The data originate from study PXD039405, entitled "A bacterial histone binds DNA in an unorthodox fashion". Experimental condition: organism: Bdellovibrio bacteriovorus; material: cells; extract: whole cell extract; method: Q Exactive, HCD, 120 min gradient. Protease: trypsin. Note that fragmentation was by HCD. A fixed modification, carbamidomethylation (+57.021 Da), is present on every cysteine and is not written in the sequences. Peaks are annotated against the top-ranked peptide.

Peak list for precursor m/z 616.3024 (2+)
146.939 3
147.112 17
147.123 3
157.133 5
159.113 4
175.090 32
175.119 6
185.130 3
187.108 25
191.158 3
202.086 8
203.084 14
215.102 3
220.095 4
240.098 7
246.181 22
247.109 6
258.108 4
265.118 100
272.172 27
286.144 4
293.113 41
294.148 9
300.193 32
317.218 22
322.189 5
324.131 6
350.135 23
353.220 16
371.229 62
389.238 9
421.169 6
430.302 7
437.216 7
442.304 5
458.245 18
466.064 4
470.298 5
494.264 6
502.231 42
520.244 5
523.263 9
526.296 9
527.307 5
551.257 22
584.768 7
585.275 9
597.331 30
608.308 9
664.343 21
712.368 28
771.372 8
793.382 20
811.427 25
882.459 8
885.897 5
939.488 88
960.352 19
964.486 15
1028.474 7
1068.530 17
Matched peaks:
y1	147.112
y3	389.238
y4	526.296
y5	597.331
y6	712.368
y7	811.427
y8	882.459
y9	939.488
y10	1068.530
b2	293.113
b3	350.135
b4	421.169
b5	520.244
y3-18	371.229
b5-18	502.231
a2	265.118
VD-28 internal	187.108
VD internal	215.102
EGA-18 internal	240.098
EGA internal	258.108
AHI internal	322.189
DAH internal	324.131
DAHI internal	437.216
Plausible peptides:
1. YEGAVDAHIEK	99%
Modifications: none | Cleavages seen: 9 of 10 | From protein: Recombinase (B9G79_07820, A0A1Z3N7M1) | Residues whose order the peaks leave open: I9-E10